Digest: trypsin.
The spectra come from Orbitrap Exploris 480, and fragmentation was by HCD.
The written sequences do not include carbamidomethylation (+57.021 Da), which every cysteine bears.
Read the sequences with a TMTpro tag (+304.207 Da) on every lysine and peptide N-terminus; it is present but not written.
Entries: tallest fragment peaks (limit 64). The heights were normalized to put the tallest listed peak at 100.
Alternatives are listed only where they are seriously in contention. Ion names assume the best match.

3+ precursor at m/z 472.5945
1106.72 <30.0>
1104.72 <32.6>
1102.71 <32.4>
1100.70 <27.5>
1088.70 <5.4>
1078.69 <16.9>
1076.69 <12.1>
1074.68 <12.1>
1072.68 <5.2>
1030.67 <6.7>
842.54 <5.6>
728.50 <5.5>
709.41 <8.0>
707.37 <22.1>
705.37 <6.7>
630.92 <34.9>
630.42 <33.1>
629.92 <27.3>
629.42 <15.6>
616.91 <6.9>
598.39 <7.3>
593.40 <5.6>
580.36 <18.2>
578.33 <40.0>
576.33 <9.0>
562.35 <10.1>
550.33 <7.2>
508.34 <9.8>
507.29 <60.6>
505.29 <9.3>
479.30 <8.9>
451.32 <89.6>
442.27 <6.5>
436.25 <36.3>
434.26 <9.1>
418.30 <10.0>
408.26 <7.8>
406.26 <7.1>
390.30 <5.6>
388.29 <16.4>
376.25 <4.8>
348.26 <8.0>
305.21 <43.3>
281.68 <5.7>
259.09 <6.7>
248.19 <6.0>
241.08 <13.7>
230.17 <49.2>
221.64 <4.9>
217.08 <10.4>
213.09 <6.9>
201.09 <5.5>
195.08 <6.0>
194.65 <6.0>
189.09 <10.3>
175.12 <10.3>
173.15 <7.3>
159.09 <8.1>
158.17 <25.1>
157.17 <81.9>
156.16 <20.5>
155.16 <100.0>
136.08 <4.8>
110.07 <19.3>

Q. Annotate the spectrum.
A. 451.32 [y1 +K], 580.36 [y2 +E], 709.41 [y3 +E], 436.25 [b1 +M], 507.29 [b2 +A], 578.33 [b3 +A], 707.37 [b4 +E], 562.35 [y2-H2O], 281.68 [y2-H2O^2+], 408.26 [a1], 479.30 [a2], 550.33 [a3], 305.21 [tag ion]

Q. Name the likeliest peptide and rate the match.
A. MAAEEEK
Match confidence: 99%

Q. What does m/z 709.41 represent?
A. Assignment for m/z 709.41: y3, i.e. the last 3 residues (EEK), charge 1+.

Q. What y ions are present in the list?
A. y1, y2 and y3.